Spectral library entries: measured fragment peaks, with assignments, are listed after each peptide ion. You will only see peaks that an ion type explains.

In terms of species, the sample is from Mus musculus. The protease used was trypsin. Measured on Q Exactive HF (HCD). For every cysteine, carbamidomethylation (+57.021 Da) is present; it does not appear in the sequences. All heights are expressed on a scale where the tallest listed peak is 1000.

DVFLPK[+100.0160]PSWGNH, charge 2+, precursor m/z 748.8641
(110.072 180) imm(H), (120.081 1000) imm(F), (156.077 133) y1, (159.092 28) imm(W),
(183.150 25) internal LP-CO, (187.108 379) a2, (211.144 20) internal LP, (215.103 725) b2,
(233.165 129) internal FL-CO, (261.160 38) internal FL, (270.119 40) y2, (298.176 87) internal PK[+100.0160]-CO,
(326.171 219) internal PK[+100.0160], (327.138 63) y3, (362.171 487) b3, (439.258 40) internal LPK[+100.0160],
(475.257 19) b4, (502.736 20) y8-H2O 2+, (510.257 16) internal PK[+100.0160]PS, (511.738 178) y8 2+,
(513.221 81) y4, (542.235 75) internal PSWGN, (568.279 19) y9 2+, (600.254 37) y5,
(679.296 61) y6-H2O, (680.281 90) y6-NH3, (697.306 560) y6, (925.417 24) y7,
(1005.449 29) y8-NH3, (1022.470 191) y8, (1135.552 18) y9
Reliability: fairly high

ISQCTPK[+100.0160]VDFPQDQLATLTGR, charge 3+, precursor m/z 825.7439
(101.071 296) imm(Q), (120.081 1000) imm(F), (173.128 81) a2, (175.119 265) y1,
(201.123 138) b2, (232.140 195) y2, (311.172 113) b3-H2O, (329.182 92) b3,
(333.189 211) y3, (341.145 235) internal PQD, (446.278 129) y4, (469.204 156) internal PQDQ,
(547.320 296) y5, (572.249 89) b5-H2O, (591.806 91) y11-NH3 2+, (600.323 324) y11 2+,
(618.357 502) y6, (731.442 233) y7, (859.505 171) y8, (974.525 239) y9,
(1199.633 268) y11
Reliability: fairly high

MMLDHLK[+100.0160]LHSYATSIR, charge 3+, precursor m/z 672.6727
(104.053 327) imm(M), (110.072 671) imm(H), (136.076 1000) imm(Y), (158.092 53) y1-NH3,
(175.119 328) y1, (201.123 90) internal SI, (223.155 92) internal HL-CO, (225.098 74) internal HS,
(229.118 54) internal LD, (235.093 549) a2, (251.150 118) internal HL, (253.093 123) internal DH,
(263.088 374) b2, (342.201 52) internal LK[+100.0160], (366.177 213) internal LDH, (467.739 103) y8 2+,
(476.283 238) y4, (479.262 90) internal HLK[+100.0160], (547.319 172) y5, (585.311 48) y14 3+,
(594.288 71) internal DHLK[+100.0160], (610.301 69) b9 2+, (628.256 46) b5, (628.991 51) y15 3+,
(638.339 70) y10 2+, (694.881 107) y11 2+, (710.383 190) y6, (763.413 137) y12 2+,
(797.415 388) y7, (820.917 79) y13 2+, (877.467 97) y14 2+, (934.473 210) y8,
(969.458 62) b7, (1047.556 99) y9
Reliability: fairly high

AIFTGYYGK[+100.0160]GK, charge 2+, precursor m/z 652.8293
(120.081 938) imm(F), (129.102 122) y1-H2O, (136.075 181) imm(Y), (147.113 63) y1,
(157.133 1000) a2, (185.128 442) b2, (186.124 34) y2-H2O, (204.134 127) y2,
(221.128 240) internal FT-CO, (231.114 69) internal FT-H2O, (249.123 176) internal FT, (286.139 44) internal GK[+100.0160],
(322.138 50) internal TGY, (332.194 58) b3, (343.161 33) internal GK[+100.0160]G, (432.248 143) y3,
(449.204 57) internal YGK[+100.0160], (489.266 281) y4, (815.394 93) y6, (872.412 273) y7,
(973.459 186) y8, (1102.516 35) y9-H2O, (1120.529 124) y9
Reliability: fairly high